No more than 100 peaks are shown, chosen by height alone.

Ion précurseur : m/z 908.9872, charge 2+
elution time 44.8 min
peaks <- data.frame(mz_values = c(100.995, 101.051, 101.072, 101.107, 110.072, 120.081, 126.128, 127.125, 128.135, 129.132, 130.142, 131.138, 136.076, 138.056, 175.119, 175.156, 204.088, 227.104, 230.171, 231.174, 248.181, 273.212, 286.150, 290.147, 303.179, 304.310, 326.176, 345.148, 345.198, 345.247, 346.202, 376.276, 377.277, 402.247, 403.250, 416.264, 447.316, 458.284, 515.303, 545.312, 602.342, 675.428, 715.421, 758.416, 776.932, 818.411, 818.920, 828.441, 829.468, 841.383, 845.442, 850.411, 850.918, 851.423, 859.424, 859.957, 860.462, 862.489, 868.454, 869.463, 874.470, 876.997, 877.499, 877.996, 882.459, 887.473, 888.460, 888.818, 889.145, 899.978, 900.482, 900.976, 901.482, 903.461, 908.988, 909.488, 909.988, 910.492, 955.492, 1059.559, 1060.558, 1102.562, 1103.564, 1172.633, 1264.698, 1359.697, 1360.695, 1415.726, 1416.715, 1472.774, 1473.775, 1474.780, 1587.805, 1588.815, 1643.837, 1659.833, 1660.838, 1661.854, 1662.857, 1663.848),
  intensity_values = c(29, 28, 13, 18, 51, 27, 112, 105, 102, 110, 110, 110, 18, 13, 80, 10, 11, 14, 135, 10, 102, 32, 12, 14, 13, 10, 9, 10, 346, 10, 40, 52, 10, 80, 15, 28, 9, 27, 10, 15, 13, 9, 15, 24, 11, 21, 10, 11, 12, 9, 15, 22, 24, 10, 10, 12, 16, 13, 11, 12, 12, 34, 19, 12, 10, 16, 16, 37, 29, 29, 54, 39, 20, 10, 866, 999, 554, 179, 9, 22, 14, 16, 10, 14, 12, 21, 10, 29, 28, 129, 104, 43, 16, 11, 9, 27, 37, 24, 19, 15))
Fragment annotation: p++ isotope at 909.49; p++ at 908.99; p++ 2nd isotope at 909.99; b1+ at 345.20; p++ 3rd isotope at 910.49; intact tag at 230.17; y13+ at 1472.77; tag reporter at 126.13; tag reporter at 131.14; tag reporter at 130.14; tag reporter at 129.13; tag reporter at 127.13; y13+ isotope at 1473.78; tag reporter at 128.14; y3+ at 402.25; y1+ at 175.12; p-NH3++ at 900.48; y13+ 2nd isotope at 1474.78; b1+ isotope at 346.20; p-NH3++ isotope at 900.98; b11+ at 1415.73; p-H2O++ at 899.98; b2+ at 458.28; y6+ at 758.42; b8+ at 1059.56; y12+ at 1359.70; p-NH3++ 2nd isotope at 901.48; y7+ at 887.47; y9+ at 1102.56; y3+ isotope at 403.25; b5+ at 715.42; b8+ isotope at 1060.56; b9+ at 1172.63; immonium Q at 101.07; b4+ at 602.34; y2+ at 303.18; b6+ at 829.47; y2-NH3+ at 286.15; y7-H2O+ at 869.46; y9+ isotope at 1103.56; b3+ at 515.30; y12+ isotope at 1360.70; intact tag isotope at 231.17
Interpretation: [TMT6plex]-N[Deamidated]LGSINTELQDVQR [99%]
Precursor error: +3.8 ppm
Share of listed intensity explained: 81%
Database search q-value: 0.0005
Taxon: Rattus norvegicus
Stretches of unproven order: Q10-D11

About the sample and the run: Biological source: Rattus norvegicus. Proteolysis: trypsin. Fragmentation by HCD; spectra measured on Q Exactive HF.